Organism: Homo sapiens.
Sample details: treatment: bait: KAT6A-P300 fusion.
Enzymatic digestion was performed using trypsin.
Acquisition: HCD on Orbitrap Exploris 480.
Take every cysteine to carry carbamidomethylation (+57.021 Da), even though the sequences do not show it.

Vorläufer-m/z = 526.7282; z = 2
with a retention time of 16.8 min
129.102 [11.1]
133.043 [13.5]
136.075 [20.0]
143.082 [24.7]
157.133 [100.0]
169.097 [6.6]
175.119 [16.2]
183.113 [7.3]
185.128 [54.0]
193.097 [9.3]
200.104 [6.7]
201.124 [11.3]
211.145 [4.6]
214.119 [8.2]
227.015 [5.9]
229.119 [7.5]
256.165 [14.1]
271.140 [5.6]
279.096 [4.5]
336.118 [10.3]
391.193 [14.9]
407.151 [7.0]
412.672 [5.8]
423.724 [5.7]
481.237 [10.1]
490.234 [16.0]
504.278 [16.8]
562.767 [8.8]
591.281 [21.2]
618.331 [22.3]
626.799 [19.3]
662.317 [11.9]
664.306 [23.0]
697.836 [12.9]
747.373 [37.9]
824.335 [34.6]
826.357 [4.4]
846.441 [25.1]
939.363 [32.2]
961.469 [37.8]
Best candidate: LDCCLSER (99%)
Molecular formula: C40H69N13O16S2; Monoisotopic mass: 1051.4427 Da; Error: -0.8 ppm; Explained intensity: 25%; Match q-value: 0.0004; Measured neutral mass: 1051.442 Da; Residues whose order the peaks leave open: S6-E7
Labelled peaks: 175.119 y1+, 391.193 y3+, 504.278 y4+, 664.306 y5+, 824.335 y6+, 412.672 y6++, 939.363 y7+, 229.119 b2+, 201.124 a2+, 133.043 C(cam) immonium